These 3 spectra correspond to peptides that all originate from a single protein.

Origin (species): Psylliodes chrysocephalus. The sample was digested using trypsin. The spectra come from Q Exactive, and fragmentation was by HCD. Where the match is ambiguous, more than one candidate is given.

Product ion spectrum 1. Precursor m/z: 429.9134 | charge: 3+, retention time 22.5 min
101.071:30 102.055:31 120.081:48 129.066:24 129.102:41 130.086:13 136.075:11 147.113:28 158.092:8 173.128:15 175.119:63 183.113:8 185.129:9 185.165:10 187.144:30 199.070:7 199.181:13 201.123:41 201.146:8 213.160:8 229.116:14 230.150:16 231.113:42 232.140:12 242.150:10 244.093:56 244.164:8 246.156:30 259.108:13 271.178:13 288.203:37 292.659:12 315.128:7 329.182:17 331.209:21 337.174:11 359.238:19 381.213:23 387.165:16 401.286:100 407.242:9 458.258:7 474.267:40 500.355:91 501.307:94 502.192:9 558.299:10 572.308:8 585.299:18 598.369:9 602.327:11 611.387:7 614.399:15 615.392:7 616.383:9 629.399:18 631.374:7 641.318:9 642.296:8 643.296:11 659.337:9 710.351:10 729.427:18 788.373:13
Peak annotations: 102.055: imm. E, 158.092: y1-NH3, 175.119: y1, 201.146: y3²⁺, 230.150: b2, 271.178: y2-NH3, 288.203: y2, 401.286: y3, 458.258: b4, 500.355: y4, 572.308: b5, 611.387: y5-H2O, 629.399: y5, 641.318: b6-H2O, 659.337: b6, 788.373: b7
Sequence: TKIDNSEVIIR 0.99
Probable co-eluting peptide: GADIAVVGR, charge 2, m/z 429.24; its peaks: 129.066: b2, 232.140: y2, 244.093: b3, 331.209: y3, 614.399: y6, 729.427: y7

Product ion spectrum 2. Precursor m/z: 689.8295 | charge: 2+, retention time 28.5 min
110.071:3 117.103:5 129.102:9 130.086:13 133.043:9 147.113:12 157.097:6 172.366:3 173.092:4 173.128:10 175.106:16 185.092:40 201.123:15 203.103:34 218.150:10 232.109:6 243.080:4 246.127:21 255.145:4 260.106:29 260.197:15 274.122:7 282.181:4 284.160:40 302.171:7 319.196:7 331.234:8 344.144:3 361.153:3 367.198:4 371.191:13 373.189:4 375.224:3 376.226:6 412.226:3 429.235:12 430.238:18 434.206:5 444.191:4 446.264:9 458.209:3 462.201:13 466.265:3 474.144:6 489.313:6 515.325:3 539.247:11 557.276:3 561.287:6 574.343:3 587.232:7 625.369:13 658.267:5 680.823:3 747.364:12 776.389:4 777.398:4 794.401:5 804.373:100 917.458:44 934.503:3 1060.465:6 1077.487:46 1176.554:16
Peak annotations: 129.102: y1-H2O, 130.086: y1-NH3, 133.043: imm. C(cam), 147.113: y1, 175.106: a2, 185.092: b2-H2O, 201.123: y2-NH3, 203.103: b2, 218.150: y2, 232.109: int(VC[+57.0215]-CO), 246.127: int(C[+57.0215]I-CO), 260.106: int(VC[+57.0215]), 274.122: int(C[+57.0215]I), 284.160: b3-H2O, 302.171: b3, 331.234: y3, 344.144: int(DDI), 361.153: int(TVC[+57.0215]), 373.189: int(VC[+57.0215]I), 429.235: y4-NH3, 434.206: a4, 444.191: b4-H2O, 446.264: y4, 462.201: b4, 539.247: y10²⁺, 557.276: b5-H2O, 561.287: y5, 680.823: parent-H2O²⁺, 804.373: y8, 917.458: y9, 1060.465: y10-NH3, 1077.487: y10, 1176.554: y11
Sequence: TTVC[+57.0215]IGGEDDIAK 0.99

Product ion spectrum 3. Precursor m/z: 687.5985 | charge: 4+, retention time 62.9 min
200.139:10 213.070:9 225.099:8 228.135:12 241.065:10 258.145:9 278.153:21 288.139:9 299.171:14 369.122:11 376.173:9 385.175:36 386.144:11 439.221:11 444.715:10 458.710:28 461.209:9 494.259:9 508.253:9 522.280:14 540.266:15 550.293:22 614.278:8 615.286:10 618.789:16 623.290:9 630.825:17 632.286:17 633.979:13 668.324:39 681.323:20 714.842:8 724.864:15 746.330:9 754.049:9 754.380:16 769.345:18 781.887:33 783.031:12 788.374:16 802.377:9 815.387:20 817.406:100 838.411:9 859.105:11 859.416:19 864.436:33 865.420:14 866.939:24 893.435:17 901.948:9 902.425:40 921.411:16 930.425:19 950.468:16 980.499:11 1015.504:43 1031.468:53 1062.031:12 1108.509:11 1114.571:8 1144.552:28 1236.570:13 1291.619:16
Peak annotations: 200.139: int(NL-CO), 225.099: int(SH), 228.135: int(NL), 278.153: y2, 288.139: b3, 299.171: int(ANL), 376.173: int(LMM), 508.253: b9²⁺, 522.280: y4, 618.789: y10²⁺, 668.324: y11²⁺, 724.864: y12²⁺, 754.049: y19³⁺, 754.380: y19³⁺ 13C, 781.887: y13²⁺, 788.374: b7, 817.406: y14²⁺, 864.436: y22³⁺, 866.939: y15²⁺, 902.425: b8, 980.499: y17²⁺, 1015.504: b9, 1062.031: y18²⁺, 1108.509: y9, 1114.571: b10, 1236.570: y10
Sequence: GVMLSHYNLVANLVQGEREDLMMK 0.99

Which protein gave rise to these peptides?
Luciferin 4-monooxygenase (PSYICH_LOCUS7509, A0A9P0CUF8).

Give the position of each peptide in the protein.
TTVCIGGEDDIAK (205-217), GVMLSHYNLVANLVQGEREDLMMK (257-280), TKIDNSEVIIR (383-393).

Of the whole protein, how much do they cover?
The peptides include 48 of the 597 residues of the protein (8%).